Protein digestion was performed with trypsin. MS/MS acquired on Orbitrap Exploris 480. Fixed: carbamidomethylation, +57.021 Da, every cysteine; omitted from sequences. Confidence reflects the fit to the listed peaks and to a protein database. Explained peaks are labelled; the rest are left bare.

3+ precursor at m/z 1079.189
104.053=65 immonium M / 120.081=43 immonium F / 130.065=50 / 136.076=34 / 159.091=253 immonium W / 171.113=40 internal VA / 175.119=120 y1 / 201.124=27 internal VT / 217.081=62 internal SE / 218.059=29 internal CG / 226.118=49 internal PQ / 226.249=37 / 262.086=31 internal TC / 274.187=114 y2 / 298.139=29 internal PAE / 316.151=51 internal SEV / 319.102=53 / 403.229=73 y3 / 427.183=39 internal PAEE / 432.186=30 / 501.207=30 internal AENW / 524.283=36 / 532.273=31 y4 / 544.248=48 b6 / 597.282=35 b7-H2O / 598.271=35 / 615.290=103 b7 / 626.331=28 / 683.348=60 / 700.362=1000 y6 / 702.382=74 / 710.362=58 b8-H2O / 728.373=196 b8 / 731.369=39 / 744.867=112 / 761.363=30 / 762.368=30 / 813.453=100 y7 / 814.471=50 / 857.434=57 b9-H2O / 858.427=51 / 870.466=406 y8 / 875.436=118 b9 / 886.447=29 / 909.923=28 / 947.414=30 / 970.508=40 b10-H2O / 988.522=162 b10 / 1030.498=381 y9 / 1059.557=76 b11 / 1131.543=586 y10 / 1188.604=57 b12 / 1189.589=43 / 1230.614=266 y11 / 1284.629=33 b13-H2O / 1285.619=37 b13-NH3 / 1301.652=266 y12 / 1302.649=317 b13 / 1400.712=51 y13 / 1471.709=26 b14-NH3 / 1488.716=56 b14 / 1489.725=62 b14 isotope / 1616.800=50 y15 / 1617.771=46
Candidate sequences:
1) GFGGPQALFIAENWMSEVAVTCGLPAEEVR, confident
Backbone bonds with an ion: 22 of 29; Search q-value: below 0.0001; Measured neutral mass: 3234.545 Da